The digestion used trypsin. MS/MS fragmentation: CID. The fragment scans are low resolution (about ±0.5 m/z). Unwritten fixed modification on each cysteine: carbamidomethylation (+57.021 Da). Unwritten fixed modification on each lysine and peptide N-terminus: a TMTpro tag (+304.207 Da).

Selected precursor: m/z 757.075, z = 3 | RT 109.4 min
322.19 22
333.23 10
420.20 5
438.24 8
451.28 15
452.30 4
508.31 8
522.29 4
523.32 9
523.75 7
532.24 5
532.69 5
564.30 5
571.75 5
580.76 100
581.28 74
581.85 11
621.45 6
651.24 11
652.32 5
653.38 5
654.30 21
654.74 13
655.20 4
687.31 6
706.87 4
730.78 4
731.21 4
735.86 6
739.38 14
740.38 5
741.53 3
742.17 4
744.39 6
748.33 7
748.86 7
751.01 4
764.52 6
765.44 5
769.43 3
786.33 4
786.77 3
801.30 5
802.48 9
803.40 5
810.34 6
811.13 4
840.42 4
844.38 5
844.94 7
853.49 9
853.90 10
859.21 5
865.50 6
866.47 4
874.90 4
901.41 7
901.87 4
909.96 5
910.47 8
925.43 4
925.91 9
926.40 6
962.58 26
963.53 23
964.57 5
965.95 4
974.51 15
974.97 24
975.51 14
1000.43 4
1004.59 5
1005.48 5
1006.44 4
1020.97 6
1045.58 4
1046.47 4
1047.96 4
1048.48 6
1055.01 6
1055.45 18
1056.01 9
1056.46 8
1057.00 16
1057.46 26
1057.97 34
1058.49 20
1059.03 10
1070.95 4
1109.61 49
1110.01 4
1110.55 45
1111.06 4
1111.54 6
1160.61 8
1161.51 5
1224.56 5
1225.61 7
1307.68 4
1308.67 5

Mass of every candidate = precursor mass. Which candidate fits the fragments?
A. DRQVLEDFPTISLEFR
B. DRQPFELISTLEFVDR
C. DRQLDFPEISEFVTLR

A
Looking at matched b and y ions, we get 23 for A, 7 for B and 6 for C.

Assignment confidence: confident
Fragment matches: b7(2+) (580.76), y9 (1109.61), y8 (962.58), b14(2+) (974.97), y2 (322.19), b8(2+) (654.30), y3 (451.28), y5 (651.24), b12(2+) (853.90), y15(2+) (925.91), b6(2+) (523.32), b13(2+) (910.47), b7 (1160.61), y7 (865.50), y6 (764.52), b7+i (1161.51), y4 (564.30), y10 (1224.56), y5+i (652.32), b1 (420.20), b8 (1307.68), b6 (1045.58), y3+i (452.30), y7+i (866.47)